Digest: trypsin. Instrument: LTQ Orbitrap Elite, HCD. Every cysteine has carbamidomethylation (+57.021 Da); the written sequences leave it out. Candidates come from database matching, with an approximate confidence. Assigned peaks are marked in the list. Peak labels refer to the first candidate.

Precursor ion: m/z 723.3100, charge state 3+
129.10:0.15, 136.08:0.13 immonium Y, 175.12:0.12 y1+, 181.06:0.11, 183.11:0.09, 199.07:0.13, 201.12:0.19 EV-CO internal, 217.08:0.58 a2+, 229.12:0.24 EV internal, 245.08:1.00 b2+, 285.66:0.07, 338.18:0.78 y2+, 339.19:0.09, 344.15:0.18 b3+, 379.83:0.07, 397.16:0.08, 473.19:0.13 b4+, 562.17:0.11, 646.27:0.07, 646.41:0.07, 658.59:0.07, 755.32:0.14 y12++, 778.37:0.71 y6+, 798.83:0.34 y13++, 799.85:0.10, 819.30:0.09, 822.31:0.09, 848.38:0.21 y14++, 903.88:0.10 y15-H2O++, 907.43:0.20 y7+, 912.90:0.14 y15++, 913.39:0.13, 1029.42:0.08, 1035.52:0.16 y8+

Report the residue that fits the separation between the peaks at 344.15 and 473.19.
Spacing 129.04 -> glutamate (E), residue mass 129.04.

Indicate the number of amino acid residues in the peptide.
18 amino acid residues.

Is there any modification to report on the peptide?
No, there is none to report.

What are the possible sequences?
{"DEVEVSDDDEKEPEVDYR": "near certain, 99%"}

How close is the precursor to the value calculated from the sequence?
We calculate m/z 723.3098, so the error is +0.2 ppm.

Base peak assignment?
The peak at m/z 245.08 is the ion b2+, which here means the first 2 residues (DE), charge 1+.

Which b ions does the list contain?
b2, b3 and b4.

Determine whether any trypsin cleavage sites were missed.
No cut occurred after K11, so the count is 1.